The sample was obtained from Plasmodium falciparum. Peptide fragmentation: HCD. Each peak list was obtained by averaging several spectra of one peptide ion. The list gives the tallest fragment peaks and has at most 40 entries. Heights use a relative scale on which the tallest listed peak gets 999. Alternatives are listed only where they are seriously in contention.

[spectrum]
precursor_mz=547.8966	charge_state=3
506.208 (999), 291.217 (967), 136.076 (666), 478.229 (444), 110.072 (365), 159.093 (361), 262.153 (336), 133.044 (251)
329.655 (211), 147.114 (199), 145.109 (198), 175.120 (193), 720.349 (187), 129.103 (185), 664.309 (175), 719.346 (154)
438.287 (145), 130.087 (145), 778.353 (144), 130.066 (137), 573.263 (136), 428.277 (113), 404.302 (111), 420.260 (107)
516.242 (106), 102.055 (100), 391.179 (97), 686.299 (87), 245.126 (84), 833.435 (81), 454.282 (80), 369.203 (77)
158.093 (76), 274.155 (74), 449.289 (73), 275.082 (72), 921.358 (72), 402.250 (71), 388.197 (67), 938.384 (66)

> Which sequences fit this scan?
1) [iTRAQ4plex]-MDDPTC[Carbamidomethyl]NWSESR (99%)

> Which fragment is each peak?
  175.120 y1
  262.153 y2
  478.229 y4
  664.309 y5
  778.353 y6
  938.384 y7
  391.179 b2
  506.208 b3
  158.093 y1-NH3
  245.126 y2-NH3
  921.358 y7-NH3
  686.299 b5-H2O
  102.055 E immonium
  133.044 C(cam) immonium
  159.093 W immonium
  145.109 cleaved tag

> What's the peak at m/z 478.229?
What appears at m/z 478.229 is y4, namely the last 4 residues (SESR), charge 1+.

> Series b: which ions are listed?
b2 and b3.

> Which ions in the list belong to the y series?
y1, y2, y4, y5, y6 and y7.